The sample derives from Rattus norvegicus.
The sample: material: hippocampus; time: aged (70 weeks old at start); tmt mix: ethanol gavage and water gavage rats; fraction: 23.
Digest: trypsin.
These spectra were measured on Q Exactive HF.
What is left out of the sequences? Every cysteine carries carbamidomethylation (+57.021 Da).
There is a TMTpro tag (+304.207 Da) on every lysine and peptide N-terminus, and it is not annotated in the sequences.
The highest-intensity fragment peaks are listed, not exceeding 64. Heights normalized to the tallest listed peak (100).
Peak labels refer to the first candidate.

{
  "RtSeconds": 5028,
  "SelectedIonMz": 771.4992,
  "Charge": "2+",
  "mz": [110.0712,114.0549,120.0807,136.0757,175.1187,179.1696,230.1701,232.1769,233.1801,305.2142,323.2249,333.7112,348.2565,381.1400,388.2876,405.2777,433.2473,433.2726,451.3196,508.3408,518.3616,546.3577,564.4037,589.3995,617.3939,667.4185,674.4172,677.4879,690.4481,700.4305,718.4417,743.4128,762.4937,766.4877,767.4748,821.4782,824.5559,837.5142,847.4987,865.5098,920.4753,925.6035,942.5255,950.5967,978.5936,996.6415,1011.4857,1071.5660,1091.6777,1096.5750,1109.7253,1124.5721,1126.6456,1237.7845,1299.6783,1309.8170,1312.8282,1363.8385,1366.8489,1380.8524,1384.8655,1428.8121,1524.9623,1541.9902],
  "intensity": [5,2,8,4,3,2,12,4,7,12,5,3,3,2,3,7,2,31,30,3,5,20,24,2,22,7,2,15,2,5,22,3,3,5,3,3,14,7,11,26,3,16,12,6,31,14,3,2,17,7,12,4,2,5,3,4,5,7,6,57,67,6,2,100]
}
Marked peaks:
imm(F) 120.0807
intact tag 305.2142
a1+ 405.2777
LATF internal 433.2473
b1+ 433.2726
y1+ 451.3196
a2+ 518.3616
b2+ 546.3577
y2+ 564.4037
a3+ 589.3995
b3+ 617.3939
y3+ 677.4879
a4+ 690.4481
b4-H2O+ 700.4305
b4+ 718.4417
parent-H2O++ 762.4937
y4+ 824.5559
a5+ 837.5142
b5-H2O+ 847.4987
b5+ 865.5098
y5+ 925.6035
a6+ 950.5967
b6+ 978.5936
y6+ 996.6415
b7+ 1091.6777
y7+ 1109.7253
parent+ 1541.9902
Likeliest peptide: QLATFILK
Probability correct: 99%
Mods: only the fixed ones
Formula: C61[13C]14H126N12[15N]4O17
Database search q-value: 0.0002
Measured neutral mass: 1540.984 Da
Residues whose order the peaks leave open: none